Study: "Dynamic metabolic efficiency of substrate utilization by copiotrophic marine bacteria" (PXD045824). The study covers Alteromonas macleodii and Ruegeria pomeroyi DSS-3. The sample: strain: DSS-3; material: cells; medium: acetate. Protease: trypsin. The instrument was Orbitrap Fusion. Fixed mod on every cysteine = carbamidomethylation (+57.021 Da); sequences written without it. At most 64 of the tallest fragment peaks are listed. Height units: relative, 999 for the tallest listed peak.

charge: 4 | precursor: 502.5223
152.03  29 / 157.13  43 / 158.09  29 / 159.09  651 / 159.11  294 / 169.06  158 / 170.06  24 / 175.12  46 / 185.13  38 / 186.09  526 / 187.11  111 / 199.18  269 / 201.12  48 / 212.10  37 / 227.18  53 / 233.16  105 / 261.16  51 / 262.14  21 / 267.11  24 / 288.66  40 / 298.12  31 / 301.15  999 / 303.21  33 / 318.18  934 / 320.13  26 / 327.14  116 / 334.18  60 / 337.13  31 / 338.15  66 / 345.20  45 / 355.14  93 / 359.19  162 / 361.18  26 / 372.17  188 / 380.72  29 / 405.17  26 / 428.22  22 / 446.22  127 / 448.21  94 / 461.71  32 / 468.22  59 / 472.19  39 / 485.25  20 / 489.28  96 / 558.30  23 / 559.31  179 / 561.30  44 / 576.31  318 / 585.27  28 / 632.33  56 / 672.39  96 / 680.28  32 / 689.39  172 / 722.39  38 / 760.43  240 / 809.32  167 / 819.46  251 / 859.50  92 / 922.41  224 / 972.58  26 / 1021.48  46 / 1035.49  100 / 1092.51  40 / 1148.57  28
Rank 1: LIAEHPNMEIVALSGERK
Estimated confidence: 99%
Chemical formula: C87H147N25O27S
Protein match: N-acetyl-gamma-glutamyl-phosphate reductase (argC, Q5LS92)
Protein's organism: Ruegeria pomeroyi
Measured neutral mass: 2006.060 Da
Fragment assignments: a(2)+ 199.18 | b(2)+ 227.18 | y(5)++ 288.66 | y(2)+ 303.21 | y(6)++ 345.20 | y(7)++ 380.72 | y(15)++++ 428.22 | y(4)+ 489.28 | y(5)-H2O+ 558.30 | y(5)+ 576.31 | y(6)+ 689.39 | y(13)++ 722.39 | y(7)+ 760.43 | y(8)+ 859.50 | y(9)+ 972.58 | b(9)+ 1035.49 | b(10)+ 1148.57
Likely co-fragmented peptide: SVFIISPDK, charge 2, m/z 503.28; its peaks: b(2)+ 187.11 | y(2)+ 262.14 | b(3)+ 334.18 | y(3)+ 359.19 | y(4)+ 446.22 | y(5)+ 559.31 | y(6)+ 672.39 | y(7)+ 819.46